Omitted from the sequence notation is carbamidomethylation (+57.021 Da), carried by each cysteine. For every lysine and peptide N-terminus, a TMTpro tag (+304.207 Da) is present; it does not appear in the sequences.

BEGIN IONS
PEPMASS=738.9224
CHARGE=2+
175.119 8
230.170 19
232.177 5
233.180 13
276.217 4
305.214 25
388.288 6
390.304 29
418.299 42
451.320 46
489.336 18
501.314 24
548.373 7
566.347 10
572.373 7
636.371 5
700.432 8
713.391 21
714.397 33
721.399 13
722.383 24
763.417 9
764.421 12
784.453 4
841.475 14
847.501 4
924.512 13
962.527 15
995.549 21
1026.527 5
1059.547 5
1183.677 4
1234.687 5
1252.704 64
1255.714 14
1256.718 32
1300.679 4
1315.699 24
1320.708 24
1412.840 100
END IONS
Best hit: IAM[Oxidation]GAFDK, probability 0.99
Theoretical neutral mass: 1475.8303 Da | Mass error: -0.1 ppm | Intensity explained: 37% | Bonds covered: 6 of 7 | From protein: Medium-chain specific acyl-CoA dehydrogenase, mitochondrial (ACADM, A0A9F2WGY5) | Organism: Python bivittatus | Precursor neutral mass: 1475.830 Da
Explained peaks: 451.32 -> y1 | 566.35 -> y2 | 784.45 -> y4 | 841.48 -> y5 | 1059.55 -> y7 | 418.30 -> b1 | 489.34 -> b2 | 636.37 -> b3 | 1026.53 -> b7 | 924.51 -> y6-CH4SO | 995.55 -> y7-CH4SO | 572.37 -> b3-CH4SO | 700.43 -> b5-CH4SO | 847.50 -> b6-CH4SO | 962.53 -> b7-CH4SO | 390.30 -> a1 | 305.21 -> whole tag

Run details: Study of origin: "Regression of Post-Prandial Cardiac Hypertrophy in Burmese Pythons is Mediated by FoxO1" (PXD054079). Taxon: Python bivittatus. Recorded for this sample: material: heart ventricle tissue; mixed: pooled feeding timepoints (TMT multiplex). Cleavage enzyme: trypsin. The measurements were made on Q Exactive HF-X. The peak lists were processed by MaxQuant, which moves fragments of known charge to their 1+ m/z.